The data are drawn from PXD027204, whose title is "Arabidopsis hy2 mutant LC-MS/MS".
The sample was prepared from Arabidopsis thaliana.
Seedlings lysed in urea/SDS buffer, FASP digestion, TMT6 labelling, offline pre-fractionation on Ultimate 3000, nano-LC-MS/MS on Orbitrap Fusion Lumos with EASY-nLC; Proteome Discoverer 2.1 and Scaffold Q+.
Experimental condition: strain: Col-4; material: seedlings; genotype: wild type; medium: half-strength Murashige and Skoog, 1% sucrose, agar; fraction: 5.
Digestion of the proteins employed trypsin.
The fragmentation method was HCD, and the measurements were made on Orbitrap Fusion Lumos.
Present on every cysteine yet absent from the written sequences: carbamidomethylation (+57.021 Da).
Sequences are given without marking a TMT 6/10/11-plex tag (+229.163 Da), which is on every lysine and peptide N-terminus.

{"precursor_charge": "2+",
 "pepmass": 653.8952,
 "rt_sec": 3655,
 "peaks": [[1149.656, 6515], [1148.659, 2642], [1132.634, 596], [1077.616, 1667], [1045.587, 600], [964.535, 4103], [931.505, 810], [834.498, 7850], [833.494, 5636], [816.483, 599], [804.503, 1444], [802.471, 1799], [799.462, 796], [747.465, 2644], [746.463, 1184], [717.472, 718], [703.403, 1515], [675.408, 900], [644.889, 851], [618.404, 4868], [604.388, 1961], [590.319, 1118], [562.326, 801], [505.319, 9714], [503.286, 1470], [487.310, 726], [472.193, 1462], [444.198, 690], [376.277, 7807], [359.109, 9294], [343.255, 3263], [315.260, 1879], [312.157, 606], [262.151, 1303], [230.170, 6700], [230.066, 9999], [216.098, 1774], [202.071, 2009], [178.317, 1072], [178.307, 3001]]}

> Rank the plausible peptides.
ICSIVEK, high, 99%

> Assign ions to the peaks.
376.28  y1
505.32  y2
604.39  y3
717.47  y4
804.50  y5
964.54  y6
343.26  b1
503.29  b2
590.32  b3
703.40  b4
802.47  b5
487.31  y2-H2O
315.26  a1
562.33  a3
675.41  a4
644.89  p-H2O^2
230.17  tag ion

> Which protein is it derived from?
AP-1 complex subunit gamma-2 (At1g60070, Q9ZUI6), residues 408 to 414; number of other genes with the same peptide: 4.

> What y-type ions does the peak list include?
y1, y2, y3, y4, y5 and y6.

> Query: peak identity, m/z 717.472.
The signal at m/z 717.472 is annotated y4: the last 4 residues (IVEK), charge 1+.

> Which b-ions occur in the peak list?
b1, b2, b3, b4 and b5.